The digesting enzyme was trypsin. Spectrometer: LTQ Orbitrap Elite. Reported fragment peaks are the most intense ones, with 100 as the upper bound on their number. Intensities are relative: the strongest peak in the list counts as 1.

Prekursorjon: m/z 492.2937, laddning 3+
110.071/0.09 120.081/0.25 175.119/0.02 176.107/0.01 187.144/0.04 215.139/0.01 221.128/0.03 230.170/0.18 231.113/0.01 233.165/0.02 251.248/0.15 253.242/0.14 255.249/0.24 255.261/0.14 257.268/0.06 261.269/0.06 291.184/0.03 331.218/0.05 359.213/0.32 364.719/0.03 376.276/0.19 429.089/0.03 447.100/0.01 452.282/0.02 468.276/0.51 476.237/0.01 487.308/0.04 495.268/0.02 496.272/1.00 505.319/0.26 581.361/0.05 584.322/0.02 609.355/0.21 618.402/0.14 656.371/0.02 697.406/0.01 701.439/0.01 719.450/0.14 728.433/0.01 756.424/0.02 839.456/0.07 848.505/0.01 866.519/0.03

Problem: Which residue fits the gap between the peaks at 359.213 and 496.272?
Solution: The residue matching the gap of 137.059 is histidine (H), residue mass 137.059.

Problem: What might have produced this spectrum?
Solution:
  [TMT6plex]-EHLFTLEK[TMT6plex] (99%)

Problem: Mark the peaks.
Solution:
m/z 110.071: H immonium
m/z 120.081: F immonium
m/z 187.144: internal TL-28
m/z 215.139: internal TL
m/z 230.170: cleaved tag
m/z 331.218: a1
m/z 359.213: b1
m/z 376.276: y1
m/z 468.276: a2
m/z 487.308: y2-18
m/z 496.272: b2
m/z 505.319: y2
m/z 581.361: a3
m/z 609.355: b3
m/z 618.402: y3
m/z 701.439: y4-18
m/z 719.450: y4
m/z 728.433: a4
m/z 756.424: b4
m/z 839.456: b5-18
m/z 848.505: y5-18
m/z 866.519: y5

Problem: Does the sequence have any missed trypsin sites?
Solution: No missed cleavages.

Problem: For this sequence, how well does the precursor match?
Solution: The theoretical value, m/z 492.2938, yields a relative error of -0.3 ppm.